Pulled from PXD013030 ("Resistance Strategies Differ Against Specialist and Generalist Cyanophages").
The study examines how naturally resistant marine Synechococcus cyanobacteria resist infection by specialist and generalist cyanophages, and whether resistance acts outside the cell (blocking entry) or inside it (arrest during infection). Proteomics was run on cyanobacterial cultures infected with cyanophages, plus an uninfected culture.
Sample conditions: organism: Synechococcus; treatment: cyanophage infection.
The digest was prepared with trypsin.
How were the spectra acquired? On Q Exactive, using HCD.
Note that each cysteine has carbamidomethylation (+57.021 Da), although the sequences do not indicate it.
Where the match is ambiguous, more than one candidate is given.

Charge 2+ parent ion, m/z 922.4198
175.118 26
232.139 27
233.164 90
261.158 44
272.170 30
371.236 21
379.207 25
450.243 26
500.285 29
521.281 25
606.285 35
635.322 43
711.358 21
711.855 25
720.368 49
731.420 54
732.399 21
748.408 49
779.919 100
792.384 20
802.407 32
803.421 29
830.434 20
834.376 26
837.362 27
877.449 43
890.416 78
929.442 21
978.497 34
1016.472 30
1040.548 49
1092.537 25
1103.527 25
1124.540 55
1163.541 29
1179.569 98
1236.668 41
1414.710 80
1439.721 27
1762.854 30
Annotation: 175.12 is y1+, 272.17 is y2+, 371.24 is y3+, 792.38 is y6+, 929.44 is y7+, 1016.47 is y8+, 1163.54 is y9+, 837.36 is y13++, 890.42 is parent-CH4SO++
Interpretation: GIFSM[+15.9949]EFSHYEEVPR
How sure: good
Modifications: oxidation on M5
Chemical formula: C83H118N20O26S
Theoretical neutral mass: 1842.8247 Da
Bond coverage: 8 of 14
Measured neutral mass: 1842.825 Da